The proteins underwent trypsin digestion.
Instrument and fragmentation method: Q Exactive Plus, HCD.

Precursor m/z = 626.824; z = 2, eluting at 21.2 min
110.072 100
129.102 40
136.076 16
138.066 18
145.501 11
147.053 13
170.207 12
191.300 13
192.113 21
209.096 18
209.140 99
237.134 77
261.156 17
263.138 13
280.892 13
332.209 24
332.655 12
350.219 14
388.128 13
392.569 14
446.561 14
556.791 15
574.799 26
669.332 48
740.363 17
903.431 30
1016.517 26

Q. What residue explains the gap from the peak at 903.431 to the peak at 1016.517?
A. The difference is 113.086, which corresponds to leucine or isoleucine (L/I), residue mass 113.084.

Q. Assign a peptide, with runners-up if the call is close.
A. HVIYAPSSHNK (0.99)

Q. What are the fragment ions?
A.
110.072: immonium H
129.102: y1-H2O
136.076: immonium Y
209.140: a2
237.134: b2
261.156: y2
332.209: b3-H2O
350.219: b3
669.332: y6
740.363: y7
903.431: y8
1016.517: y9

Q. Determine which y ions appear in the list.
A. y2, y6, y7, y8 and y9.